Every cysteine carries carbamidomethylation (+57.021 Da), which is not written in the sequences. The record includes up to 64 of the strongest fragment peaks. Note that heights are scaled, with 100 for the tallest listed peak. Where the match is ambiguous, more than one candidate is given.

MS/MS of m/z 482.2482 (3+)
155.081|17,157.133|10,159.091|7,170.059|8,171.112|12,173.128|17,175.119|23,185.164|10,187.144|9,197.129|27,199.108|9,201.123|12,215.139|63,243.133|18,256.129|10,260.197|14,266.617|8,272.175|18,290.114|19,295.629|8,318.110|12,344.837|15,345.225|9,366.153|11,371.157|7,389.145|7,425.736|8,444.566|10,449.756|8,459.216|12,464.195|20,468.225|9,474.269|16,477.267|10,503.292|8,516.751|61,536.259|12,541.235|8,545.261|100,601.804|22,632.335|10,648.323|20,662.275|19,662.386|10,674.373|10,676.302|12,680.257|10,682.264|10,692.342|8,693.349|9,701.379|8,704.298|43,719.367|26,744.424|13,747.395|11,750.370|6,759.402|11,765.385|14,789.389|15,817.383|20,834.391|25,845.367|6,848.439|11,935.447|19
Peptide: EIIGPTDSEEARK
Confidence in the match: 0.99
Competing matches: none
Formula: C60H101N17O24; Calculated monoisotopic mass: 1443.7205 Da; Precursor error: +1.5 ppm; Intensity explained: 39%; Bonds covered: 8 of 12; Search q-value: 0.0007; Protein match: Nucleoside diphosphate kinase (ndk, O67528); Observed mass: 1443.723 Da; Residues the ladder does not order: E1-I2, E10-K13
Interpreted peaks:
503.292,y4
632.335,y5
719.367,y6
834.391,y7
935.447,y8
468.225,y8++
516.751,y9++
545.261,y10++
601.804,y11++
243.133,b2
459.216,y8-H2O++
536.259,y10-H2O++
215.139,a2
256.129,internal GPT
371.157,internal GPTD

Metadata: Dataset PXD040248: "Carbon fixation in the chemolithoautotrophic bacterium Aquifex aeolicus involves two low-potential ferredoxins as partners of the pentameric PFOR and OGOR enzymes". Derived from Aquifex aeolicus. The peptides result from digestion with trypsin. Acquisition: HCD on Q Exactive.